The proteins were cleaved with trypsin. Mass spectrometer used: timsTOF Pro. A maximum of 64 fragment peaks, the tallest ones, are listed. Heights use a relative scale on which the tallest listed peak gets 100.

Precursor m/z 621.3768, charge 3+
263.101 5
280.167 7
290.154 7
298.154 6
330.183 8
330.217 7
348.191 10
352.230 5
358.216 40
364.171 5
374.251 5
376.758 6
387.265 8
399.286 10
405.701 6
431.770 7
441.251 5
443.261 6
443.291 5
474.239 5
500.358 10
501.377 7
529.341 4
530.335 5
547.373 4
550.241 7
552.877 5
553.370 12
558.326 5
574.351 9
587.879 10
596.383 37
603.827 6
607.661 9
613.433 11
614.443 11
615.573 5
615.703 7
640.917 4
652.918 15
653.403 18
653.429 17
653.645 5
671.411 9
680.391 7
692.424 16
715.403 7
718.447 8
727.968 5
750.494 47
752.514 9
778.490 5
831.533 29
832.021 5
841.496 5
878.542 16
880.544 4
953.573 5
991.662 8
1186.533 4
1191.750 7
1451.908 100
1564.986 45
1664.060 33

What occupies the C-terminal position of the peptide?
That is arginine (R).

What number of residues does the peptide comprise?
16 residues.

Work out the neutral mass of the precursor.
It comes to 1861.109 Da, via (m/z − 1.00728) × 3.

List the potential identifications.
AEPLFLSLLQHLLLVR
Estimated confidence: very strong
Other contenders: none found

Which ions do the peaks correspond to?
- y12, 1451.908
- y6, 750.494
- y13, 1564.986
- y10^2+, 596.383
- y14^2+, 831.533
- y7, 878.542
- y11^2+, 652.918
- y5, 613.433
- int(FLS), 348.191
- y4, 500.358
- y10-NH3^2+, 587.879
- int(PLFLSL), 671.411
- y3, 387.265
- y10, 1191.750
- p-NH3^3+, 615.703
- y9^2+, 552.877
- int(PLFLS), 558.326